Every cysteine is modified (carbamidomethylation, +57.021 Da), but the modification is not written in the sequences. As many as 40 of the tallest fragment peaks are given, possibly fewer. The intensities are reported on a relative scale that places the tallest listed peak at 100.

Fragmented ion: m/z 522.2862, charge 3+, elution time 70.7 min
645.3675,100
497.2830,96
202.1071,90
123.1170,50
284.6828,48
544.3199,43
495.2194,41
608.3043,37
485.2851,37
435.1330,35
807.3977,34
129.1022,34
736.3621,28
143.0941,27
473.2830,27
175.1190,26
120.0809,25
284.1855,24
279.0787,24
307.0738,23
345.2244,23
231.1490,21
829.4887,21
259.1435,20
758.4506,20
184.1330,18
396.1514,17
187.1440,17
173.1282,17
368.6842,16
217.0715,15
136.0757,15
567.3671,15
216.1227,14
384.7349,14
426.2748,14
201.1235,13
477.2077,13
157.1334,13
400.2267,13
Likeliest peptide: (ac)-SHEVIQALTAQGIR (highly likely, 85%) or other (less likely, 15%)
PTMs: acetylation on the N-terminus
Monoisotopic mass: 1563.8369 Da
Mass error: -0.1 ppm
Matched intensity: 38%
Cleavages seen: 10 of 13
From protein: N-acetylglucosamine-6-phosphate deacetylase (Amdhd2, Q8JZV7)
Location: 193-206
Observed mass: 1563.837 Da
Residues the ladder does not order: S1-E3, G12-I13
Fragment ions:
y_1	175.1190
y_3	345.2244
b_6 2+	368.6842
b_3	396.1514
y_4	473.2830
b_4-H2O	477.2077
b_4	495.2194
y_5	544.3199
b_5	608.3043
y_6	645.3675
b_6	736.3621
y_7	758.4506
b_7	807.3977
y_8	829.4887

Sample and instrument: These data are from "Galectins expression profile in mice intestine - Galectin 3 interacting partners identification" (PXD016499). organism=Mus musculus. Sample conditions: strain: C57BL/6; material: jejunum enterocytes. Protease used: trypsin. Ion dissociation was performed by HCD.